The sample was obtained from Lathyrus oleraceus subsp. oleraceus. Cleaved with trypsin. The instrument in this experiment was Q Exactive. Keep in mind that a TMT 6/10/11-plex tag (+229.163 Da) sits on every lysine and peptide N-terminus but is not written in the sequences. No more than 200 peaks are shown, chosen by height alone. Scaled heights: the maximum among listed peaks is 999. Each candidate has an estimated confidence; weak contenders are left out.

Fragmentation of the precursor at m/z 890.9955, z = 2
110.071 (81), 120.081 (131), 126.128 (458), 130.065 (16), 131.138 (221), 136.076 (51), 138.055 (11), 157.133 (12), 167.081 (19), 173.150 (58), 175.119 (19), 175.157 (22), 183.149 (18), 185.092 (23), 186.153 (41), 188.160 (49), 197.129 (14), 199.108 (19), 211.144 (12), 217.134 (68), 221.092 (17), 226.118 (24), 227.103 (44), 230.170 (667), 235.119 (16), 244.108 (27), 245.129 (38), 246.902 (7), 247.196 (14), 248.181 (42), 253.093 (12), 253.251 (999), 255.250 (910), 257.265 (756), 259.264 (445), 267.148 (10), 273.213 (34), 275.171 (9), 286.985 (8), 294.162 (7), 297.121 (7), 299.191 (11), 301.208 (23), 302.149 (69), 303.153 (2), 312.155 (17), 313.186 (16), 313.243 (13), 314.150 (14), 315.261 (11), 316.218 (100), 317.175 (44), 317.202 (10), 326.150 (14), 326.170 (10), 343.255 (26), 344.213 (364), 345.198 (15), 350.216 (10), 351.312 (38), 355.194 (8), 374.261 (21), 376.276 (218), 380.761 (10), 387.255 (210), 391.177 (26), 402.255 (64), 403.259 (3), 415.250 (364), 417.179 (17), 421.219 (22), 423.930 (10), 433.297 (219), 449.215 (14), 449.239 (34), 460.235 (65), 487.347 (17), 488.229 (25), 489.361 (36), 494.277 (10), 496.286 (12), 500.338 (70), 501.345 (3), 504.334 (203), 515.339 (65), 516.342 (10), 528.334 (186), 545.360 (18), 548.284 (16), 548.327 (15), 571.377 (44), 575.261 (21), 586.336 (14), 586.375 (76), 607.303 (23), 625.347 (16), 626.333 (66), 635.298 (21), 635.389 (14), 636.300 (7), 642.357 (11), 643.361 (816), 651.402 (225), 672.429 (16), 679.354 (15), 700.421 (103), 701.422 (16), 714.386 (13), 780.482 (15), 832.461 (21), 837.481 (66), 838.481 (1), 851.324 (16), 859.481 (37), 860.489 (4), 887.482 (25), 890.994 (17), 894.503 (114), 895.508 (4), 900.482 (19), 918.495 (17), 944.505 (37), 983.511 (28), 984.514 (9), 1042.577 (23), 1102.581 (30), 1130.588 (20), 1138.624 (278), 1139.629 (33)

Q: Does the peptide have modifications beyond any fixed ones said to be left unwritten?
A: Nope.

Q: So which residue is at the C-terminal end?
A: That is lysine (K).

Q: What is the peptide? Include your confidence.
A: NALDPFGWFAGK
Estimated confidence: very high, 99%

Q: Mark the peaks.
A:
- immonium F, 120.081
- reporter, 126.128
- reporter, 131.138
- cleaved tag, 230.170
- internal PFG, 302.149
- internal PFG isotope, 303.153
- a1, 316.218
- internal LDP, 326.170
- b1, 344.213
- y1, 376.276
- a2, 387.255
- internal FGW, 391.177
- b2, 415.250
- internal DPFG, 417.179
- y2, 433.297
- internal PFGW, 488.229
- a3, 500.338
- a3 isotope, 501.345
- y3, 504.334
- b3, 528.334
- b4-H2O, 625.347
- b4-NH3, 626.333
- internal PFGWF, 635.298
- internal PFGWF isotope, 636.300
- b4, 643.361
- y4, 651.402
- y5, 837.481
- y5 isotope, 838.481
- b6, 887.482
- parent++, 890.994
- y6, 894.503
- y6 isotope, 895.508
- b7, 944.505
- a8, 1102.581
- b8, 1130.588
- y8, 1138.624
- y8 isotope, 1139.629

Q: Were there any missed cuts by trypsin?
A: No, none.

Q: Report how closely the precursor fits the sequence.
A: Error in ppm: +2.8 (calculated m/z 890.9930).

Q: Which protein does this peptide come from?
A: Peroxygenase (KIW84_063752, A0A9D4W9R0, Pisum sativum), residues 182 to 193.